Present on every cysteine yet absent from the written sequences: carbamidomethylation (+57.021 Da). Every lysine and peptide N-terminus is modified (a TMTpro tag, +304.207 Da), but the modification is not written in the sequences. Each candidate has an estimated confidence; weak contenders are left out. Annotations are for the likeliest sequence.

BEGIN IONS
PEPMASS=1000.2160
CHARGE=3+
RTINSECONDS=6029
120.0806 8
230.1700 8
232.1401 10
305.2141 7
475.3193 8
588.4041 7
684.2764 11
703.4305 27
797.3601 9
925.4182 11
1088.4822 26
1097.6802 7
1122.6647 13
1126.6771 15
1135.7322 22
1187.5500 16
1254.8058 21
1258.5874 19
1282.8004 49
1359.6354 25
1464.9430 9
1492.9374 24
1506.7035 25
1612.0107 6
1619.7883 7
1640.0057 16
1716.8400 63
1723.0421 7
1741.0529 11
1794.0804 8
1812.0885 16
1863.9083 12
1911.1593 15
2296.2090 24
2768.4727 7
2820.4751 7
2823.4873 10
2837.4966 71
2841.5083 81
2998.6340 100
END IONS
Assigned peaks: Imm-F (120.0806), y2 (232.1401), intact tag (305.2141), b2 (475.3193), b3 (588.4041), y5 (684.2764), b4 (703.4305), y6 (797.3601), y7 (925.4182), y8 (1088.4822), b5 (1135.7322), y9 (1187.5500), a6 (1254.8058), y10 (1258.5874), b6 (1282.8004), y11 (1359.6354), a8 (1464.9430), b8 (1492.9374), y12 (1506.7035), a9 (1612.0107), y13 (1619.7883), b9 (1640.0057), y14 (1716.8400), b10-H2O (1723.0421), b10 (1741.0529), b11-H2O (1794.0804), b11 (1812.0885), y15 (1863.9083), b12 (1911.1593), y16 (2296.2090), parent (2998.6340)
Proposed peptides:
#1 GLLDKFPLFTAVYQICYEGR	firm, 99%
Modifications: only the fixed ones
Calculated monoisotopic mass: 2997.6283 Da
Precursor mass error: -0.7 ppm
Explained intensity: 74%
Cleavages seen: 15 of 19
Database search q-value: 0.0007

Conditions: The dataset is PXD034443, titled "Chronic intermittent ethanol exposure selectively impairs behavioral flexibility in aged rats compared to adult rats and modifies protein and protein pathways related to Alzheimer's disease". Species: Rattus norvegicus. Conditions of this sample: material: hippocampus; time: aged (70 weeks old at start); tmt mix: ethanol gavage and water gavage rats; fraction: 17. The sample was digested using trypsin. Acquisition instrument: Q Exactive HF.